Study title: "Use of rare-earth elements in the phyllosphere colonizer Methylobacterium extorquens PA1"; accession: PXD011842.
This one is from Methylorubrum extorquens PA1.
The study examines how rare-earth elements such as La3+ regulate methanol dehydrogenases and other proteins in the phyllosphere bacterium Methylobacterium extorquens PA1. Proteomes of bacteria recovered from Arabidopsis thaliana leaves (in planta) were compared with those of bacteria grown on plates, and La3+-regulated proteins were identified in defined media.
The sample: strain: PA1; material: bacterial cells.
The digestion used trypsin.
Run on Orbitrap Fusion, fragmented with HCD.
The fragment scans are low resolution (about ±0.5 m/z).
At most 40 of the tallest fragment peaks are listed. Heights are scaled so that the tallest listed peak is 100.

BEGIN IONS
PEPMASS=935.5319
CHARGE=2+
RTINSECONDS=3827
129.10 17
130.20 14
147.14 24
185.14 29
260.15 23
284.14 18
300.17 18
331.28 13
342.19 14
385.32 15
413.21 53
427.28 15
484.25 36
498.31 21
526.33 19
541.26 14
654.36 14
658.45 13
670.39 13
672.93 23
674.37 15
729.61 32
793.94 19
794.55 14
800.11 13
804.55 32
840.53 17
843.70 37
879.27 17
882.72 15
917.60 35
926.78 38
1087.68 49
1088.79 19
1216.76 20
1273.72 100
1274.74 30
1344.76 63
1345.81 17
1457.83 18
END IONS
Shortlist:
1. IAVELAGEGLISKEEAIK (prob. 99%)
Elemental formula: C83H144N20O28; Monoisotopic mass: 1869.0459 Da; Mass error: +1.8 ppm; Bonds covered: 14 of 17; Measured neutral mass: 1869.049 Da
Identified fragments:
129.10: y1-18
147.14: y1
185.14: b2
260.15: y2
284.14: b3
331.28: y3
385.32: a4
413.21: b4
498.31: a5
526.33: b5
654.36: b7
672.93: y13(2+)
729.61: y14(2+)
793.94: y15(2+)
804.55: y7
840.53: b9
843.70: y16(2+)
879.27: y17(2+)
917.60: y8
926.78: precursor-18(2+)
1087.68: y10
1088.79: y10 iso1
1216.76: y11
1273.72: y12
1274.74: y12 iso1
1344.76: y13
1345.81: y13 iso1
1457.83: y14